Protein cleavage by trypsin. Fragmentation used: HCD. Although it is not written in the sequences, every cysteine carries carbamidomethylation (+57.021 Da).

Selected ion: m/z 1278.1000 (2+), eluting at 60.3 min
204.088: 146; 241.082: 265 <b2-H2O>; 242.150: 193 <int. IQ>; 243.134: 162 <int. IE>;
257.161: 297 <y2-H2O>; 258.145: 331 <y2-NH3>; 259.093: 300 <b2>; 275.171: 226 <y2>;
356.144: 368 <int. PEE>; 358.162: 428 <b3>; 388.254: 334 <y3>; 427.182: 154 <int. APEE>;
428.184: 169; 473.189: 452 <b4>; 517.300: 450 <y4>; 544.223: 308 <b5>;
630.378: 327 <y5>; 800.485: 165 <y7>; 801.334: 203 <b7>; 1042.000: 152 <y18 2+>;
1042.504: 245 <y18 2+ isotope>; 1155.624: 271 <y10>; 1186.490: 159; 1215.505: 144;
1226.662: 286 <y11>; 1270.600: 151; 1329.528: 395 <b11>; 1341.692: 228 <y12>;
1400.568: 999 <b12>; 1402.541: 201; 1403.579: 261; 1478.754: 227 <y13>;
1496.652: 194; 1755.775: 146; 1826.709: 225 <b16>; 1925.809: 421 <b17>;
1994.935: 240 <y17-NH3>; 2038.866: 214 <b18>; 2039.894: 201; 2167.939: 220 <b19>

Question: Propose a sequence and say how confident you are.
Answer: [Acetyl]-SEVDAQEEFHDAPEEAVIEIQK, probability 0.99

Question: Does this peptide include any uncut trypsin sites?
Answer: The peptide contains none.

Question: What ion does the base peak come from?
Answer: The peak at m/z 1400.568 is assigned to b12, which represents the first 12 residues (SEVDAQEEFHDA), charge 1+.

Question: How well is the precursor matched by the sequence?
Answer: Theory gives m/z 1278.0928; the error is then +5.6 ppm.